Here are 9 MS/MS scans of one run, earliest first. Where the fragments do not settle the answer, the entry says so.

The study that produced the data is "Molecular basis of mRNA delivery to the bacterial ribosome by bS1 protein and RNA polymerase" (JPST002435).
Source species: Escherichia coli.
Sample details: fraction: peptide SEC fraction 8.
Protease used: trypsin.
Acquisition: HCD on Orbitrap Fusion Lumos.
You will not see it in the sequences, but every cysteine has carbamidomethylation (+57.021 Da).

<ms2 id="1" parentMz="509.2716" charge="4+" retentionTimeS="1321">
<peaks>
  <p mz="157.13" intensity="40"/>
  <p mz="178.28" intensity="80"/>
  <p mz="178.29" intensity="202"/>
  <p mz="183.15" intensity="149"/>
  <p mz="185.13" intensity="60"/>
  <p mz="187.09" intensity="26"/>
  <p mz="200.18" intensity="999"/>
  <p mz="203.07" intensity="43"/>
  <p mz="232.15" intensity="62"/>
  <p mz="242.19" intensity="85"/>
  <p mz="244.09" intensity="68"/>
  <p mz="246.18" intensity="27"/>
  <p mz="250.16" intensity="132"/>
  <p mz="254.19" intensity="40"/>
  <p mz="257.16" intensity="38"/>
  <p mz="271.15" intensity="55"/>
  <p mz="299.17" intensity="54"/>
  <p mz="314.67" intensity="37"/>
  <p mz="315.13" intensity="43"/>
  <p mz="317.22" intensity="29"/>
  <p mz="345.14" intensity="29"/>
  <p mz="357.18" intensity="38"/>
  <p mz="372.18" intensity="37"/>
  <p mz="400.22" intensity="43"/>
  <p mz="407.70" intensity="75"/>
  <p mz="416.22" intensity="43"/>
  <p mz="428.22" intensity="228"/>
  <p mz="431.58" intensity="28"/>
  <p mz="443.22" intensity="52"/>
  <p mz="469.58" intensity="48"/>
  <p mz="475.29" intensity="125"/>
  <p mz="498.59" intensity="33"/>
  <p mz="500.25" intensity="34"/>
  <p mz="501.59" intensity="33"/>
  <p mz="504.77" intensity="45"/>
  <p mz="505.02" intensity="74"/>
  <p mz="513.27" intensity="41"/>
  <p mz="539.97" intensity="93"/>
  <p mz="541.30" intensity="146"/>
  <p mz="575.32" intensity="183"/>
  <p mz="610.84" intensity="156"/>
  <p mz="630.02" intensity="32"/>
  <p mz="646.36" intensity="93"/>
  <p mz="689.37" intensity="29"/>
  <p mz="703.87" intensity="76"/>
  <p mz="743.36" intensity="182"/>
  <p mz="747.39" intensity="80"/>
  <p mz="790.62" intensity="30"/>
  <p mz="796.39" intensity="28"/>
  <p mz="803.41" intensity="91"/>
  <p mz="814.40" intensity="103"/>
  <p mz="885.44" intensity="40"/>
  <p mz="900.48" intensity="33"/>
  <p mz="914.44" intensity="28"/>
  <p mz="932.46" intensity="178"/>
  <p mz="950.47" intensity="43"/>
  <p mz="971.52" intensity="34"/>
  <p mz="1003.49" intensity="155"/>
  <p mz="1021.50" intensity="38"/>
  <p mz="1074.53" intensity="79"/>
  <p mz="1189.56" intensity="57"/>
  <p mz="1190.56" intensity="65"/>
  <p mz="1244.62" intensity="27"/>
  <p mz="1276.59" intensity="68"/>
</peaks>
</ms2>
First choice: unassigned

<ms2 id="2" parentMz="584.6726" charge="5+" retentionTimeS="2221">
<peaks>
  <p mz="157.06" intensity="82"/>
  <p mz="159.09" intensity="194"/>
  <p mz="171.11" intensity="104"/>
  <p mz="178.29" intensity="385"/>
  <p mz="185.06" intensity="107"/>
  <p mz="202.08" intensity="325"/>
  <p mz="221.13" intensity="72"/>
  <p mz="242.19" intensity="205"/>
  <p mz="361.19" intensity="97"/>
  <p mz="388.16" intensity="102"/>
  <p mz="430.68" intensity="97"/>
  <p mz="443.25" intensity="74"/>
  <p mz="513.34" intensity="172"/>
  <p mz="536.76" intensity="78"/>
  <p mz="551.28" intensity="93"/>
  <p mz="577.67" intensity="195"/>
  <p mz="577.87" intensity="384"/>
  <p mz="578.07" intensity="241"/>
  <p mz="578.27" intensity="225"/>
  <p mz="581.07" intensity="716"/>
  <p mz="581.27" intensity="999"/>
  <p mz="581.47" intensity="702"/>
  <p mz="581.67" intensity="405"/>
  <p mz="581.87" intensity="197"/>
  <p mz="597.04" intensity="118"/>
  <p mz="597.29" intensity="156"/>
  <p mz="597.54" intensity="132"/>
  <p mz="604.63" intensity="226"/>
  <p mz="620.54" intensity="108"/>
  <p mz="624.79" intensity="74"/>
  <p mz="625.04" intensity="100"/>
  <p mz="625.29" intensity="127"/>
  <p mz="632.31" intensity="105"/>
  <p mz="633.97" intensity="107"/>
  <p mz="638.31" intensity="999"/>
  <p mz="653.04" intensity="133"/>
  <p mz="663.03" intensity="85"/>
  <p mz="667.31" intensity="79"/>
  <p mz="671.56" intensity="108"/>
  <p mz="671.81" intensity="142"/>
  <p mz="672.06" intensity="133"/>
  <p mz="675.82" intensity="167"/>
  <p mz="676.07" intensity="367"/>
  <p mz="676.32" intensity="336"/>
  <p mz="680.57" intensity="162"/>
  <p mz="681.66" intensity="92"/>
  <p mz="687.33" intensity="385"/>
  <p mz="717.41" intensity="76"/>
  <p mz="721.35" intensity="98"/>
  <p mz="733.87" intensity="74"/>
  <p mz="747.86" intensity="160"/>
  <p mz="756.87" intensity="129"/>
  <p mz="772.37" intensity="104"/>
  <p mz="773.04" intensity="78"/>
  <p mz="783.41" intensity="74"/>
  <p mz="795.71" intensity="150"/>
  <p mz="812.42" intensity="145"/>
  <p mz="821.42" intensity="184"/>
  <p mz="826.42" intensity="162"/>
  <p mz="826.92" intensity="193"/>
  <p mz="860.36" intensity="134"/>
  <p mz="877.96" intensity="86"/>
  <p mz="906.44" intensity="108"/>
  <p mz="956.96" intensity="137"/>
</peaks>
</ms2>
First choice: SNWEAGNTFTCSVLHE[Methyl]GLHNHHTEK
Certainty: 0.20
Also possible: SNWEAGNTFTCSVLHEGLHNHHTE[Methyl]K - 0.15; another sequence or form - 0.65
The site of the modification is ambiguous.
Assigned peaks, taking the likeliest candidate: 159.09 = imm W, 185.06 = b2-NH3, 202.08 = b2, 388.16 = b3, 551.28 = y14 3+, 581.07 = precursor-H2O 5+, 581.27 = precursor-NH3 5+, 581.47 = precursor-NH3 5+ isotope, 581.67 = precursor-NH3 5+ 2nd isotope, 581.87 = precursor-NH3 5+ 3rd isotope, 604.63 = y15 3+, 638.31 = y16 3+, 687.33 = y17 3+, 826.42 = y14 2+, 826.92 = y14 2+ isotope, 860.36 = b8, 906.44 = y15 2+, 956.96 = y16 2+

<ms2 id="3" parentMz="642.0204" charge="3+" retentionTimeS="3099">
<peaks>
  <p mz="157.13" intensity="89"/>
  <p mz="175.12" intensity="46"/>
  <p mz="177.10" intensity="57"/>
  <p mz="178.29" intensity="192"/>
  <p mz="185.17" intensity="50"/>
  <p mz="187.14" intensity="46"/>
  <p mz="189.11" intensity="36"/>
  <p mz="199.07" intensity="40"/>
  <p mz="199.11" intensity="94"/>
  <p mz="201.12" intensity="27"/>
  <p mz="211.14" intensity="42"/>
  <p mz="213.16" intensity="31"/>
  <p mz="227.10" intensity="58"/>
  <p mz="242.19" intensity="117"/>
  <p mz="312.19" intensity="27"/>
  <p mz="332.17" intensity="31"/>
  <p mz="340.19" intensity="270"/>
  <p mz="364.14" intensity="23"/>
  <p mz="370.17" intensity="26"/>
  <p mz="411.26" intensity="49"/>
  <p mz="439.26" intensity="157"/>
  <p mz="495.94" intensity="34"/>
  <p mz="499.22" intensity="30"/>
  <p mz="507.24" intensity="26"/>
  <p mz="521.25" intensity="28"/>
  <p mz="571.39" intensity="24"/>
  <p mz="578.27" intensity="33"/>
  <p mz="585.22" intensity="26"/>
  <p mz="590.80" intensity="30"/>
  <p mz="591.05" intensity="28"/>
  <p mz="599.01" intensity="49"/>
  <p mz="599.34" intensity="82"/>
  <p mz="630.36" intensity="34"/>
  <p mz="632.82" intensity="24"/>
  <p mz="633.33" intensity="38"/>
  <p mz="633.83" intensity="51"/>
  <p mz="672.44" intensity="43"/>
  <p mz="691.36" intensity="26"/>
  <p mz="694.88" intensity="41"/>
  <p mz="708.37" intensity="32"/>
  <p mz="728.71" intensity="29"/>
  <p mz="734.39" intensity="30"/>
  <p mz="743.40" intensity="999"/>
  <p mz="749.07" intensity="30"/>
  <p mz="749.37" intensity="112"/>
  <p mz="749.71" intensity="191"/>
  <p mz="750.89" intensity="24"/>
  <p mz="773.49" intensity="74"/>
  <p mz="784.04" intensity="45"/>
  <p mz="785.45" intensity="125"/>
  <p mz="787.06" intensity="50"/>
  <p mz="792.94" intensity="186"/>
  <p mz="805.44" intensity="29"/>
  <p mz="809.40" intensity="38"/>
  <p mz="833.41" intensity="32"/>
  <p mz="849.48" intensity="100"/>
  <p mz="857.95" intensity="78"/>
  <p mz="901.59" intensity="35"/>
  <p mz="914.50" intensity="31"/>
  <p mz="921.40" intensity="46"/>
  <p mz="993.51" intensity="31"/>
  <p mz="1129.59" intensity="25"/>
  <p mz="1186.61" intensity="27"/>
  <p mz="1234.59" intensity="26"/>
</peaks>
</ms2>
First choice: not identified

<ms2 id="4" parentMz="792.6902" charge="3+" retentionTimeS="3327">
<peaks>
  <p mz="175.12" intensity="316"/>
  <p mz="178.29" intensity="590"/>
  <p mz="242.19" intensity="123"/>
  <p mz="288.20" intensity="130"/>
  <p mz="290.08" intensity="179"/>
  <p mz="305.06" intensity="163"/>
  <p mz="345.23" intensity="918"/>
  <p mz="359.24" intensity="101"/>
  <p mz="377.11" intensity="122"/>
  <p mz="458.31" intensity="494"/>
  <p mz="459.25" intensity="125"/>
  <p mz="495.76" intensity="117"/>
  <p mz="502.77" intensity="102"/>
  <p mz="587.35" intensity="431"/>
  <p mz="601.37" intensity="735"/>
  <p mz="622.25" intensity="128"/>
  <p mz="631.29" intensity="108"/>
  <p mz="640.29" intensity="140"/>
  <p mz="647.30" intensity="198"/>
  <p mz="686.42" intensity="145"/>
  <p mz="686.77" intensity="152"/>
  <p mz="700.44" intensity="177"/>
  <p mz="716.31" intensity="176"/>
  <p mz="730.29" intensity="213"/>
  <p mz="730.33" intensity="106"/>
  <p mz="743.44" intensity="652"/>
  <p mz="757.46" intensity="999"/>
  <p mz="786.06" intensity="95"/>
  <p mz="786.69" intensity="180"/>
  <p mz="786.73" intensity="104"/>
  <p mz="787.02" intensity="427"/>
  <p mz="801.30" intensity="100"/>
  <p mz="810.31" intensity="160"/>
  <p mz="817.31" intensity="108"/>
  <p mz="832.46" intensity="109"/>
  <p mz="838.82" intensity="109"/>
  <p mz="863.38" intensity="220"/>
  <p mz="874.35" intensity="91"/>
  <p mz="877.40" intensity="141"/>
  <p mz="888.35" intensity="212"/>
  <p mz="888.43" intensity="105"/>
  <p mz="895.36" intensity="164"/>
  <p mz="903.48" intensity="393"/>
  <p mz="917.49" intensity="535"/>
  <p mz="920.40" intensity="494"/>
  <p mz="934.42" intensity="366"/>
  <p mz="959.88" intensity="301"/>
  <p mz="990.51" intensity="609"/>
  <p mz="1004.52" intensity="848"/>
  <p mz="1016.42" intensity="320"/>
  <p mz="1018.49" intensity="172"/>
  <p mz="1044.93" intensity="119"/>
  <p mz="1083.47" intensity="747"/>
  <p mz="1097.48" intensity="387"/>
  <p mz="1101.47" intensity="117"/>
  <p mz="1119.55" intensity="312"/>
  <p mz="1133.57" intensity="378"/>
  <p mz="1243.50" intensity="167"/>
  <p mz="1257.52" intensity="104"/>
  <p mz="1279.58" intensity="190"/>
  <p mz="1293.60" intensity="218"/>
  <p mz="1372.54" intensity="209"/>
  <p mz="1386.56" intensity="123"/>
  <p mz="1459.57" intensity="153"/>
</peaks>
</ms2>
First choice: KVEDEDFGYCESCGVE[Methyl]IGIR
Certainty: 0.85
Also possible: another sequence or form - 0.15
Calculated mass: 2375.0410 Da
Assigned peaks: 175.12 = y1, 288.20 = y2, 290.08 = int. CE, 345.23 = y3, 377.11 = int. CES, 458.31 = y4, 459.25 = y8 2+, 502.77 = y9 2+, 601.37 = y5, 622.25 = b10 2+, 647.30 = y11 2+, 686.77 = b11 2+, 700.44 = y6, 716.31 = b6, 730.29 = b12 2+, 757.46 = y7, 786.69 = precursor-H2O 3+, 787.02 = precursor-NH3 3+, 801.30 = b13-H2O 2+, 810.31 = b13 2+, 838.82 = b14 2+, 863.38 = b7, 888.35 = b15 2+, 917.49 = y8, 920.40 = b8, 959.88 = b16 2+, 1004.52 = y9, 1016.42 = b17 2+, 1044.93 = b18 2+, 1083.47 = b9, 1101.47 = b19 2+, 1133.57 = y10, 1243.50 = b10, 1293.60 = y11, 1372.54 = b11, 1459.57 = b12

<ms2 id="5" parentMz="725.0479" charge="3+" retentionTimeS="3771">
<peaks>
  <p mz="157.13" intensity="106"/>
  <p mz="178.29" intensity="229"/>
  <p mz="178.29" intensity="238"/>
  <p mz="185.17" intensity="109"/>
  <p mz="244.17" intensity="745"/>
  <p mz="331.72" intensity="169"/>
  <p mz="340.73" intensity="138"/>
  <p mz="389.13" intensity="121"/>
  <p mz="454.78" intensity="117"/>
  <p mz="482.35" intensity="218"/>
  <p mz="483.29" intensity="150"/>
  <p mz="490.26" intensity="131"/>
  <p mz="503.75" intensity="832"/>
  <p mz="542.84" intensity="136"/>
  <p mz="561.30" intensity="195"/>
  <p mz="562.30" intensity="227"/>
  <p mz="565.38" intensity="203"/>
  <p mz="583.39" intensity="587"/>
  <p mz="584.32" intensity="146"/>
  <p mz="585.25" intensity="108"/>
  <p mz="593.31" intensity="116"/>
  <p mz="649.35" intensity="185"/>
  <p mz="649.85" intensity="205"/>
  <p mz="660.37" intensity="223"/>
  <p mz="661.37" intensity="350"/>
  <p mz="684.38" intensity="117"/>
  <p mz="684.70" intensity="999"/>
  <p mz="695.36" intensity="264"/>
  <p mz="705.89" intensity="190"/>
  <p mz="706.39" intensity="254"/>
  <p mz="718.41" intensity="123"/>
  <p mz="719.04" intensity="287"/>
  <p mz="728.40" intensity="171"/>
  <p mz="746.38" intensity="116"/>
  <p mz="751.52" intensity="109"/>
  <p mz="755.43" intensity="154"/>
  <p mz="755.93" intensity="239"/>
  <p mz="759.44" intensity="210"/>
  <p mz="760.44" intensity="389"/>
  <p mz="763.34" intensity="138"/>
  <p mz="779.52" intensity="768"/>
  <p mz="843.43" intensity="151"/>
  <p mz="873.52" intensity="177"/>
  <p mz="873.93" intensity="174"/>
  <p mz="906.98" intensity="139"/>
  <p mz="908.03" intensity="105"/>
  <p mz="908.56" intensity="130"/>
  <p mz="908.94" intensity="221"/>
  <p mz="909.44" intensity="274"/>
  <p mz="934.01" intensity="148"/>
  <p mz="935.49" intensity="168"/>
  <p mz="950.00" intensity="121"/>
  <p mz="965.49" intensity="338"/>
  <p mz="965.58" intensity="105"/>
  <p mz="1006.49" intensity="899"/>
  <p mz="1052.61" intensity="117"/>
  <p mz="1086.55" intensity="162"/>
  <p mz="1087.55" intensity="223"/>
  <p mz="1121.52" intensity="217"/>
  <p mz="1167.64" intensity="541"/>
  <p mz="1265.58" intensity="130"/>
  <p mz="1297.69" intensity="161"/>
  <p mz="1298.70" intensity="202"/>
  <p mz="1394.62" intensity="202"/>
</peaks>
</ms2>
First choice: unassigned

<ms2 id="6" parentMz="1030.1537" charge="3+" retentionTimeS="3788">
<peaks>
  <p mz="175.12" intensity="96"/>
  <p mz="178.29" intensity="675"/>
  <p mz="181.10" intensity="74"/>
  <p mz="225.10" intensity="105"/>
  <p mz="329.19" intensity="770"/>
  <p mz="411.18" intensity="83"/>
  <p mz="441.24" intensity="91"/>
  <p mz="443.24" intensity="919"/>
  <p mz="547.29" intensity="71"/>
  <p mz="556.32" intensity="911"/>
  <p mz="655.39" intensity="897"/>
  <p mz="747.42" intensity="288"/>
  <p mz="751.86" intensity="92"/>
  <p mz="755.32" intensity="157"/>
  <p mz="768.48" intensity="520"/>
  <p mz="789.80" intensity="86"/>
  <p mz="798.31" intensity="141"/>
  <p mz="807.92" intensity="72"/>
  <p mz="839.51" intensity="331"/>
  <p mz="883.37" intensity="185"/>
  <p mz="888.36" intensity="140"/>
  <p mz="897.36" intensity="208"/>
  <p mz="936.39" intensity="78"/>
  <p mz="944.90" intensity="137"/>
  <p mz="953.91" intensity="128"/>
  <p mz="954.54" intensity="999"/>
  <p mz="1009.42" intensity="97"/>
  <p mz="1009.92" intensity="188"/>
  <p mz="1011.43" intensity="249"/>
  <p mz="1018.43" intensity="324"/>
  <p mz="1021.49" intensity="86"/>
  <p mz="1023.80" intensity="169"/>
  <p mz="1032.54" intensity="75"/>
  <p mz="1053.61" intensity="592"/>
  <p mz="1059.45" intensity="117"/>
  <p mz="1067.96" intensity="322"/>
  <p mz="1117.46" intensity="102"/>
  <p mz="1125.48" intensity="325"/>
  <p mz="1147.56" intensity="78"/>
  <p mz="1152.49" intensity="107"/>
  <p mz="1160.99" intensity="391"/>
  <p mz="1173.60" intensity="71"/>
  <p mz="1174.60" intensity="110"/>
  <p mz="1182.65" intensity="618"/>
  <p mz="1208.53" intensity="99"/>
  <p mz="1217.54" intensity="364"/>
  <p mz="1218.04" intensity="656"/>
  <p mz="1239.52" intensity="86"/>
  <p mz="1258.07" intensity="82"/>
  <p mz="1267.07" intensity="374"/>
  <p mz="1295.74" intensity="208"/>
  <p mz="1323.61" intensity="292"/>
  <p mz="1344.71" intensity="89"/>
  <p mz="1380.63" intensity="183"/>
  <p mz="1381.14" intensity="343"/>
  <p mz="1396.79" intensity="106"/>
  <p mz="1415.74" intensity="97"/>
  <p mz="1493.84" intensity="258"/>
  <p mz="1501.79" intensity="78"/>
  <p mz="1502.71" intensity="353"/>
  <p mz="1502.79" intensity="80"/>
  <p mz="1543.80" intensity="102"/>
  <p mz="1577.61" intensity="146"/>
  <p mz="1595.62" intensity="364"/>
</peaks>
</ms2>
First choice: SHWSEQQQNNDN[Ammonia-loss]GSPTLEVDALVLNPGR
Certainty: 0.55
Also possible: SHWSEQQQNN[Ammonia-loss]DNGSPTLEVDALVLNPGR - 0.10; another sequence or form - 0.35
The site of the modification is ambiguous.
Assigned peaks, taking the likeliest candidate: 175.12 = y1, 225.10 = b2, 329.19 = y3, 411.18 = b3, 441.24 = int. PTLE, 443.24 = y4, 556.32 = y5, 655.39 = y6, 747.42 = y14 2+, 755.32 = b6, 768.48 = y7, 789.80 = b14-NH3 2+, 798.31 = b14 2+, 839.51 = y8, 883.37 = b7, 888.36 = b16-H2O 2+, 897.36 = b16 2+, 944.90 = b17-H2O 2+, 953.91 = b17 2+, 954.54 = y9, 1009.42 = b18-H2O 2+, 1009.92 = b18-NH3 2+, 1011.43 = b8, 1018.43 = b18 2+, 1053.61 = y10, 1059.45 = b19-NH3 2+, 1067.96 = b19 2+, 1125.48 = b9, 1152.49 = b21-NH3 2+, 1160.99 = b21 2+, 1182.65 = y11, 1208.53 = b22-H2O 2+, 1217.54 = b22 2+, 1218.04 = b22 2+ isotope, 1239.52 = b10, 1258.07 = b23-H2O 2+, 1267.07 = b23 2+, 1295.74 = y12, 1323.61 = b24 2+, 1380.63 = b25 2+, 1381.14 = b25 2+ isotope, 1396.79 = y13, 1493.84 = y14, 1577.61 = b14-H2O, 1595.62 = b14

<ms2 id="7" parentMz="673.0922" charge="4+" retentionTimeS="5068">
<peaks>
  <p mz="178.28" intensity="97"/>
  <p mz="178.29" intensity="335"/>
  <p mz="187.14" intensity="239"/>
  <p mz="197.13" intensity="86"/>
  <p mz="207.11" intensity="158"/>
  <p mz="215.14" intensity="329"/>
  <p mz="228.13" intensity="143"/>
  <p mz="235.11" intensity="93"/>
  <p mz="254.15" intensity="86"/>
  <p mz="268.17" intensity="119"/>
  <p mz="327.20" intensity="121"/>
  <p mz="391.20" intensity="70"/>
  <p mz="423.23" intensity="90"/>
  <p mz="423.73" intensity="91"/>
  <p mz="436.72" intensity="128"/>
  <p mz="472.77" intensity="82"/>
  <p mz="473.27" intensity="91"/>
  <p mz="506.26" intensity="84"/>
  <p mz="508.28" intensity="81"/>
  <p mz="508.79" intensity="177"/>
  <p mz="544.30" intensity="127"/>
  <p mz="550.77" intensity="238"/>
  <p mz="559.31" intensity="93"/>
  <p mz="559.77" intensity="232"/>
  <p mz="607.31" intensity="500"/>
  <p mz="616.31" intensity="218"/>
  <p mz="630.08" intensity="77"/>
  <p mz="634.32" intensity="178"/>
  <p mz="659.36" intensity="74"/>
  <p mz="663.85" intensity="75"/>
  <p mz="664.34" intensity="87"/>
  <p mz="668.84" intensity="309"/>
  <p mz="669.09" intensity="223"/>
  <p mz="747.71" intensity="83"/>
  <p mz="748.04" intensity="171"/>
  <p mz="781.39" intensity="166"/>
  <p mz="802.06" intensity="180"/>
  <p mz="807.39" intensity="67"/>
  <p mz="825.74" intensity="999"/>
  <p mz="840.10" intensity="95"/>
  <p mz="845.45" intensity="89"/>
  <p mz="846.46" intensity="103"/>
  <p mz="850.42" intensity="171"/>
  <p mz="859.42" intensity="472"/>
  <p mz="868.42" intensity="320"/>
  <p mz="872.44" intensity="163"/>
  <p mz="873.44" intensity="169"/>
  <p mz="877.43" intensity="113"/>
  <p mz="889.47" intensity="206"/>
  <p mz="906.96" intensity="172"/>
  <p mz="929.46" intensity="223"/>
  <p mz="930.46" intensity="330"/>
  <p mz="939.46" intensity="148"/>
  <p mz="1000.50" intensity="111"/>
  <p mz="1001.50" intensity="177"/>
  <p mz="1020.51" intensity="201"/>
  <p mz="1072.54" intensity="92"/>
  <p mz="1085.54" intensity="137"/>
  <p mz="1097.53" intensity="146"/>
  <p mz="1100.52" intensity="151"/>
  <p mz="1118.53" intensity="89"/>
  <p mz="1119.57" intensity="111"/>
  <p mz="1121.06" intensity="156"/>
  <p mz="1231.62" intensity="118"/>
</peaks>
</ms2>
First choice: ITAYADELLNDLDKLDHW[Trp->Kynurenin]PDTVK
Certainty: 0.35
Also possible: another sequence or form - 0.65
Assigned peaks: 187.14 = a2, 197.13 = b2-H2O, 215.14 = b2, 268.17 = b3-H2O, 559.31 = y5, 668.84 = precursor-NH3 4+, 669.09 = precursor-NH3 4+ isotope, 747.71 = y19 3+, 748.04 = y19 3+ isotope, 802.06 = y20 3+, 825.74 = y21 3+, 850.42 = y14 2+, 859.42 = y22 3+, 877.43 = b8, 906.96 = y15 2+, 1085.54 = y18 2+, 1097.53 = y9-NH3, 1121.06 = y19 2+

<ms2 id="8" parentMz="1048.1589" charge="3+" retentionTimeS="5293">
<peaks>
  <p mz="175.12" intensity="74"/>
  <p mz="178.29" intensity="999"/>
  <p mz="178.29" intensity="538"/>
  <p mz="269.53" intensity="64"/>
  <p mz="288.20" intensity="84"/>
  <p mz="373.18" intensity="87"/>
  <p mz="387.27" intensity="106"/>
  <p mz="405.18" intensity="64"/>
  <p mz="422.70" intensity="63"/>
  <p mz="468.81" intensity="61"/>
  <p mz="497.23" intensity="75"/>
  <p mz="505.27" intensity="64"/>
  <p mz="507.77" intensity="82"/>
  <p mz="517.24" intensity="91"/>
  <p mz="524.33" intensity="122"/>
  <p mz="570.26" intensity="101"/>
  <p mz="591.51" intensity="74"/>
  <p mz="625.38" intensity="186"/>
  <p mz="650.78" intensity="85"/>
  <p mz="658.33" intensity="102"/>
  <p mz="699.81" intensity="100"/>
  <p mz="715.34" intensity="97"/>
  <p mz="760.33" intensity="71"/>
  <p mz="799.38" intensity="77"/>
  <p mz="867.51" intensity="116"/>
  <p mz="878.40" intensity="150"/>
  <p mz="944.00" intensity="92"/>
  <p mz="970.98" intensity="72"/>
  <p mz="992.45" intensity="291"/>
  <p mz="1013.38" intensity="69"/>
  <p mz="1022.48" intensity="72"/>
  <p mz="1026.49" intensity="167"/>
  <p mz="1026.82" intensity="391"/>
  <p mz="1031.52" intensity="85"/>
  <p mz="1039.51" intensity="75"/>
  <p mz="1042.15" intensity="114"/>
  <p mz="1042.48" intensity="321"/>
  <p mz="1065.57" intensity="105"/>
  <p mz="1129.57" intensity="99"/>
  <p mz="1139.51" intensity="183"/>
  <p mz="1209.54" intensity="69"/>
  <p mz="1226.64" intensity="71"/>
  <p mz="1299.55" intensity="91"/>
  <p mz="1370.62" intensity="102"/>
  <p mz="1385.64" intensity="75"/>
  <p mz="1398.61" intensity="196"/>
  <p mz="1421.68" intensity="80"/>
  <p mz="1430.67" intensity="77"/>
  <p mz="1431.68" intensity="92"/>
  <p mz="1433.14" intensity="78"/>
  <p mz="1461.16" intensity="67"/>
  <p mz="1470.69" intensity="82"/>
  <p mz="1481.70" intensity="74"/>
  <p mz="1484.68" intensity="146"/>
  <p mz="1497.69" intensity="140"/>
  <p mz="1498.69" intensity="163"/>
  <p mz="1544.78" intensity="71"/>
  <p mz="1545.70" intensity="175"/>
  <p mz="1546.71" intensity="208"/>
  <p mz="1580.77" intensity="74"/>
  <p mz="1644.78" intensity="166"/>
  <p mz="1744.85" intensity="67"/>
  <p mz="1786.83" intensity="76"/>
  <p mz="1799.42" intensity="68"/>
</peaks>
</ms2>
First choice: RTDGSPTYNFCVVVDDWDM[Oxidation]EITHVIR with an M+1 precursor
Certainty: 0.99
Also possible: none
Calculated mass: 3140.4332 Da
Assigned peaks: 175.12 = y1, 288.20 = y2, 373.18 = b3, 387.27 = y3, 507.77 = y8 2+, 517.24 = b5, 524.33 = y4, 570.26 = b10 2+, 625.38 = y5, 658.33 = y10 2+, 699.81 = b12 2+, 715.34 = b7, 867.51 = y7, 878.40 = b8, 992.45 = b9, 1026.49 = precursor-CH4SO 3+, 1026.82 = precursor-CH4SO 3+ isotope, 1042.15 = precursor-NH3 3+, 1042.48 = precursor-NH3 3+ isotope, 1065.57 = y9-CH4SO, 1129.57 = y9, 1139.51 = b10, 1299.55 = b11, 1370.62 = a12, 1398.61 = b12, 1430.67 = y11, 1431.68 = y11 isotope, 1481.70 = y12-CH4SO, 1497.69 = b13, 1498.69 = b13 isotope, 1545.70 = y12, 1546.71 = y12 isotope, 1580.77 = y13-CH4SO, 1644.78 = y13

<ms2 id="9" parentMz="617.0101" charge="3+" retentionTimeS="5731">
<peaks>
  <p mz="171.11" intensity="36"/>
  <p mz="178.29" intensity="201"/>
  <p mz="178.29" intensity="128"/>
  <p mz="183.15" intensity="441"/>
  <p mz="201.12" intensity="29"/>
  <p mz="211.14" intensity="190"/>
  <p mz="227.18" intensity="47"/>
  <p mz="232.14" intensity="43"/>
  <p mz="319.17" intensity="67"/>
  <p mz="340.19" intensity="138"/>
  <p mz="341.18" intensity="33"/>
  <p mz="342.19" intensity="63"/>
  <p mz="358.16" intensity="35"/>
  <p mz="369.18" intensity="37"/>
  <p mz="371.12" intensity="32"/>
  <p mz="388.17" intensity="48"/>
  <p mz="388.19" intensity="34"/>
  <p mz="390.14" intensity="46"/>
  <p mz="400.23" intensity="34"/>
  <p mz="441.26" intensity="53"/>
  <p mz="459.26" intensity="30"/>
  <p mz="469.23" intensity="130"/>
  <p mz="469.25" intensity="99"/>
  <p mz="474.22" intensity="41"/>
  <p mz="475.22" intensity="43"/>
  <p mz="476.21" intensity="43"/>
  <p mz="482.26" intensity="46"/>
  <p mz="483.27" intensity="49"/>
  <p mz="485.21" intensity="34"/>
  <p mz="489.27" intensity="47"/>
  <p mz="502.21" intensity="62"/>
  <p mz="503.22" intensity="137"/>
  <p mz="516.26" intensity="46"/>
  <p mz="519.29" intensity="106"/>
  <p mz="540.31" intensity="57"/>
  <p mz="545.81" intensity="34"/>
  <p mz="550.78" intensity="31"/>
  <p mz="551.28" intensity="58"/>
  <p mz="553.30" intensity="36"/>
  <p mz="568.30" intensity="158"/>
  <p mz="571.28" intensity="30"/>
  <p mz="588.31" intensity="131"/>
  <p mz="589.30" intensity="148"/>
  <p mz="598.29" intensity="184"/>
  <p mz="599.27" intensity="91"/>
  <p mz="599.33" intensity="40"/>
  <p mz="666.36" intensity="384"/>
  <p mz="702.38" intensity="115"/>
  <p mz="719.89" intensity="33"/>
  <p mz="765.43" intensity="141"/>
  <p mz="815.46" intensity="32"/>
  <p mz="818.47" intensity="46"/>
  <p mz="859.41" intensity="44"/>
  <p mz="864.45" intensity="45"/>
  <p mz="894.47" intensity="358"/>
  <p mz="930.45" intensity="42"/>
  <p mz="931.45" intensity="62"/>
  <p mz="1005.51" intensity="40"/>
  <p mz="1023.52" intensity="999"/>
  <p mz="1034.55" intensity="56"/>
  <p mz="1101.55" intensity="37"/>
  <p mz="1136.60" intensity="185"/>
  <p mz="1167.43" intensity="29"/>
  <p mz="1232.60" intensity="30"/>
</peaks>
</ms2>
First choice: none found